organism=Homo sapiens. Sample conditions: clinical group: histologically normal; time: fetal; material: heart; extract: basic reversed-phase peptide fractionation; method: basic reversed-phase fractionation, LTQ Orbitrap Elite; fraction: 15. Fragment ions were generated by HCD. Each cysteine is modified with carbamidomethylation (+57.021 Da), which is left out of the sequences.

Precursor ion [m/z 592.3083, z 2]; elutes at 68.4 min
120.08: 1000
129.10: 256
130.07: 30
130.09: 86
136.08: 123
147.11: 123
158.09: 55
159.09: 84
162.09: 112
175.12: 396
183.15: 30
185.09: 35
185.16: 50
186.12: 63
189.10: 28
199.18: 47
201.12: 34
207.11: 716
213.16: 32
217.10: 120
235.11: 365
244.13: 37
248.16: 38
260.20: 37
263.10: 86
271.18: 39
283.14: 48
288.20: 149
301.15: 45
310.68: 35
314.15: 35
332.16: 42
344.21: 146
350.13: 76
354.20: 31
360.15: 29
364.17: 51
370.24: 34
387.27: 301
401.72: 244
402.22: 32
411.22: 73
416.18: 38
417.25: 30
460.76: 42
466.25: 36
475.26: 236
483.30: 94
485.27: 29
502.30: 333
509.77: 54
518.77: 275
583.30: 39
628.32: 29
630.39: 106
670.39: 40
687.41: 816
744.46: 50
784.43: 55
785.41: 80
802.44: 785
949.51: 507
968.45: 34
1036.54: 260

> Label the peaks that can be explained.
y1	175.12
y2	288.20
y3	387.27
y4	502.30
y5	630.39
y6	687.41
y6²⁺	344.21
y7	802.44
y7²⁺	401.72
y8	949.51
y8²⁺	475.26
y9	1036.54
y9²⁺	518.77
b2	235.11
y1-NH3	158.09
y2-NH3	271.18
y3-NH3	370.24
y4-NH3	485.27
y6-NH3	670.39
y7-H2O	784.43
y7-NH3	785.41
y8-H2O²⁺	466.25
y9-H2O²⁺	509.77
b2-H2O	217.10
b3-H2O	364.17
a2	207.11
prec-H2O²⁺	583.30
internal-VL-CO	185.16
internal-GK	186.12
internal-VL	213.16
internal-KD	244.13
internal-FD	263.10
internal-DGK	301.15
internal-SFD	350.13
internal-DGKD	416.18
immonium F	120.08

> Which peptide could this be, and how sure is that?
FSFDGKDVLR
Confidence in the match: 99%

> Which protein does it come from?
Collagen alpha-1(XVIII) chain (COL18A1, P39060), residues 1672 to 1681.

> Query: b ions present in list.
b2.

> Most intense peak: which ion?
It is immonium F at m/z 120.08: the immonium ion of phenylalanine.

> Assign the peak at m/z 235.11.
The peak at m/z 235.11 is assigned to b2, which represents the first 2 residues (FS), charge 1+.